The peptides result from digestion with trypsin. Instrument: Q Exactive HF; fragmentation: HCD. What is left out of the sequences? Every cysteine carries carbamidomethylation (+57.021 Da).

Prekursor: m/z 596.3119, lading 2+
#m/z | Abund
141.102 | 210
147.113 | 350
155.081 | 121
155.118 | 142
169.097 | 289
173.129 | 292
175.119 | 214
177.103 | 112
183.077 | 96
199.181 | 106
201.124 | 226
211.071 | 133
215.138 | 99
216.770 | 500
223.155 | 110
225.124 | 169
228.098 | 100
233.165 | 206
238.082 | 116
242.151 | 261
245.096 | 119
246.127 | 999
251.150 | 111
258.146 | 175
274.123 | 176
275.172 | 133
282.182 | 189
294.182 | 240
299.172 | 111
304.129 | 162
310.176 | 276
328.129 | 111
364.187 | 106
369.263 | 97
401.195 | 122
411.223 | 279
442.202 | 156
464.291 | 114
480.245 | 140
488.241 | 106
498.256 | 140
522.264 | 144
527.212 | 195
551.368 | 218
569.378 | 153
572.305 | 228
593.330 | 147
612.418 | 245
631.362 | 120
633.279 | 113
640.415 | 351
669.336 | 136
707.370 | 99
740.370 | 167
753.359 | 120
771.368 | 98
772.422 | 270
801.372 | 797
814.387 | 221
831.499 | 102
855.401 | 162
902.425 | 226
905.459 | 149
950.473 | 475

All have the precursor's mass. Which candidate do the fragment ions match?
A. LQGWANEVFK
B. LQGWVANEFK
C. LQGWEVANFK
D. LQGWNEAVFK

LQGWNEAVFK (D). b and y ions with a match: 6 for A, 6 for B, 6 for C and 8 for D.

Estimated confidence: 99%
Marked peaks: y1 147.113 | b2-NH3 225.124 | b2 242.151 | y2 294.182 | b3 299.172 | y4 464.291 | y5 593.330 | y6 707.370 | y8 950.473